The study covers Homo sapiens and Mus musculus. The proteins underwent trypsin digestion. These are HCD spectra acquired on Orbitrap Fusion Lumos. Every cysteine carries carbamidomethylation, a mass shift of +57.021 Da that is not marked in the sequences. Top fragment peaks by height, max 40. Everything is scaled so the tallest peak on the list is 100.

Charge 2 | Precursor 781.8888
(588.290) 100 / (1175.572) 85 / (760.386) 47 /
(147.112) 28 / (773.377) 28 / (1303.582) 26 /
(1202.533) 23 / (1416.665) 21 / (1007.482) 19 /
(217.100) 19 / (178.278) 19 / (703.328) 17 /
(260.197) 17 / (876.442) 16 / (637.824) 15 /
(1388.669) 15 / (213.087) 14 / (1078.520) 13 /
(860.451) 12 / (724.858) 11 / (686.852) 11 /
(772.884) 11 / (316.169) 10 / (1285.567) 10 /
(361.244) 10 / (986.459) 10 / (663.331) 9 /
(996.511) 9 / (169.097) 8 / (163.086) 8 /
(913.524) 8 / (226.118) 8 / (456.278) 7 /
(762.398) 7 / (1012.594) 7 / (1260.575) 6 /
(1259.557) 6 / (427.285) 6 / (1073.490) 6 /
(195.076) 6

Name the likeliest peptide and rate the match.
- (carb)-FNQNRPWSETIK, 85%

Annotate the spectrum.
y1 (147.112), a1 (163.086), y2 (260.197), y3 (361.244), y11 2+ (686.852), b5 (703.328), parent-H2O 2+ (772.884), parent-NH3 2+ (773.377), y7 (860.451), b7 (986.459), b8 (1073.490), b9 (1202.533), b10-H2O (1285.567), b10 (1303.582), a11 (1388.669), b11 (1416.665)

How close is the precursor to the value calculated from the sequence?
The calculated m/z is 781.8891, so the error is -0.4 ppm.

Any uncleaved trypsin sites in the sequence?
Missed sites: 0.

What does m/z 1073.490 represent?
The ion b8 accounts for m/z 1073.490: the first 8 residues (FNQNRPWS), charge 1+.

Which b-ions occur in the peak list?
b5, b7, b8, b9, b10 and b11.